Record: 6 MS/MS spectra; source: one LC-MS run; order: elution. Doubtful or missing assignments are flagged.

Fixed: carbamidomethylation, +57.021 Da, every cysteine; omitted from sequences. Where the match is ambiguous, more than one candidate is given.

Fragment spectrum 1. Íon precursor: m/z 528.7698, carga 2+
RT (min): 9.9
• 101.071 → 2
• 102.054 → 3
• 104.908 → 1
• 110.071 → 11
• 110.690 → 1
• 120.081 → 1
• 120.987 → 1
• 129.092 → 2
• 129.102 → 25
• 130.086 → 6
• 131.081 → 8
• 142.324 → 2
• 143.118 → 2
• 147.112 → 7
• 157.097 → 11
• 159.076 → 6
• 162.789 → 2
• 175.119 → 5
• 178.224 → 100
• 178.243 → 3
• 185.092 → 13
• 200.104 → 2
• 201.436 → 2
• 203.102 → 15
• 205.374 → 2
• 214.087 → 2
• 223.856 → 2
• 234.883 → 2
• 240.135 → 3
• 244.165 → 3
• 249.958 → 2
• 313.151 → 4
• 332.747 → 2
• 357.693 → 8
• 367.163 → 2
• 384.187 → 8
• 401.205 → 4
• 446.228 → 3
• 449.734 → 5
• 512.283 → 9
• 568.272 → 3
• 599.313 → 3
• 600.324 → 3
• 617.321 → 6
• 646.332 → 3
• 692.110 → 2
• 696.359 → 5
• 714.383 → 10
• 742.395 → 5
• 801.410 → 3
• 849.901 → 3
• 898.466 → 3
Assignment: TGPNTPNVEK, uncertain, 60%
Peak identities: {"immonium E": 102.054, "y1-H2O": 129.102, "y1-NH3": 130.086, "a2": 131.081, "y1": 147.112, "b2": 159.076, "y7 2+": 401.205, "y8 2+": 449.734, "b6": 568.272, "y7": 801.410, "y8": 898.466}

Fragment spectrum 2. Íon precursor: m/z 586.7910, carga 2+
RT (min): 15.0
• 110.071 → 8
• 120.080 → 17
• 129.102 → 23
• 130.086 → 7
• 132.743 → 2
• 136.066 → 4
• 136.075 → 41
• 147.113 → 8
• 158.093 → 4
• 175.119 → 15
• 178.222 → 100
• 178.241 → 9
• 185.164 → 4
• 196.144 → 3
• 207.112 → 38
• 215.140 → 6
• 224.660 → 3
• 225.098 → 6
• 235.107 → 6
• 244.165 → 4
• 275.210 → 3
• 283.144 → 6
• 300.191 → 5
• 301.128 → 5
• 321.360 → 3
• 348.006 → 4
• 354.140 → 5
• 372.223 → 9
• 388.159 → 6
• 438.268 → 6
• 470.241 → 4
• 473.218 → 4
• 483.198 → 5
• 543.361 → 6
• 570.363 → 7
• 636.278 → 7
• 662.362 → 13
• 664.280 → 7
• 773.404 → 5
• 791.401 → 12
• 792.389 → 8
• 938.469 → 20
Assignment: AYFESHYKK, probable, 95%
Peak identities: {"immonium H": 110.071, "immonium F": 120.080, "y1-H2O": 129.102, "y1-NH3": 130.086, "immonium Y": 136.075, "y1": 147.113, "a2": 207.112, "SH internal": 225.098, "b2": 235.107, "y2": 275.210, "HY internal": 301.128, "ESH internal": 354.140, "SHY internal": 388.159, "y3": 438.268, "y5": 662.362, "y6-H2O": 773.404, "y6": 791.401, "y7": 938.469}

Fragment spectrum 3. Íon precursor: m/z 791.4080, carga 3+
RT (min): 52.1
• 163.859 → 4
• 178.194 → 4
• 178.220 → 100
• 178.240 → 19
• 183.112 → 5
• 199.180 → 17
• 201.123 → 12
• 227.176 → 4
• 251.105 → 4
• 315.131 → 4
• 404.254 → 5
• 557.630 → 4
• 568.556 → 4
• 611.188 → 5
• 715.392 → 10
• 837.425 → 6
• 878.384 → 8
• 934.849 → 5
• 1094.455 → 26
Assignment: no peptide assigned

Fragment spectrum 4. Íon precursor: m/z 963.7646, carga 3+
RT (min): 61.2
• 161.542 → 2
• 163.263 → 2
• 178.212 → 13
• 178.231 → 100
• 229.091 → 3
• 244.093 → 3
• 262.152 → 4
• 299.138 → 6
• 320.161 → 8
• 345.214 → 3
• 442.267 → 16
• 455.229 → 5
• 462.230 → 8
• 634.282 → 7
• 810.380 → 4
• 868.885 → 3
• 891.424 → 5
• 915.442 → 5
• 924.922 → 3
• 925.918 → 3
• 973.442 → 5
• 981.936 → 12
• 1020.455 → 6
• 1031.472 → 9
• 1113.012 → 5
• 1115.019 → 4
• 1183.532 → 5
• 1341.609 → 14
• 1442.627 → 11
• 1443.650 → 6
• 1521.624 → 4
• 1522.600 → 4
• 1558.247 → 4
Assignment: unknown

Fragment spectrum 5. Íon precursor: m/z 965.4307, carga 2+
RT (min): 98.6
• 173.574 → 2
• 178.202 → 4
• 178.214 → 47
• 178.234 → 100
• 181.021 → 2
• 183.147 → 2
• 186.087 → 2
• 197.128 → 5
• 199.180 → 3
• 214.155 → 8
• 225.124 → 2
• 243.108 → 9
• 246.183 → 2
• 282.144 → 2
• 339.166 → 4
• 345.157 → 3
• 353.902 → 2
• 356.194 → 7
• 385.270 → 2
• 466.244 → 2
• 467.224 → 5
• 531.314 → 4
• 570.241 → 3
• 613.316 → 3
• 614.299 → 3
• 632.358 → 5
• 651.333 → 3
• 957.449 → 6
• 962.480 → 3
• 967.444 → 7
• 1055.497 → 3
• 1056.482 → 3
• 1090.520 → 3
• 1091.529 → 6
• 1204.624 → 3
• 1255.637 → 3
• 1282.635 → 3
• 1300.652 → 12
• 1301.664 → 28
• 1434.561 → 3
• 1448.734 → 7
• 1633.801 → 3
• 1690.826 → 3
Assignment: unknown

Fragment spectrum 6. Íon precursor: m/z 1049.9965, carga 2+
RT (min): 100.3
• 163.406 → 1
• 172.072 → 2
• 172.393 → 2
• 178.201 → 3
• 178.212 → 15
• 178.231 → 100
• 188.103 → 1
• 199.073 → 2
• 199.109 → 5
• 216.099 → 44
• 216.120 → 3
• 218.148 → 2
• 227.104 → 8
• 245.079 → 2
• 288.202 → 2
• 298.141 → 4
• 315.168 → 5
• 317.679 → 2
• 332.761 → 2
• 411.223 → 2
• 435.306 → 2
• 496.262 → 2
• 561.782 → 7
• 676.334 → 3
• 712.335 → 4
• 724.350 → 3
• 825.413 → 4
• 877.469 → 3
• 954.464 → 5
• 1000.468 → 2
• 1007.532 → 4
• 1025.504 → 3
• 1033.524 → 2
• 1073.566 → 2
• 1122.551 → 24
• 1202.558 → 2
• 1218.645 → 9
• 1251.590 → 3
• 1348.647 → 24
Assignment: none found

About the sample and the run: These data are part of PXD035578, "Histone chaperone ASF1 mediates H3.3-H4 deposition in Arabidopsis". organism=Arabidopsis thaliana. Sample conditions: strain: Col-0; method: IP-MS, 140 min gradient, Orbitrap. enzyme=trypsin. The spectra were recorded with HCD fragmentation.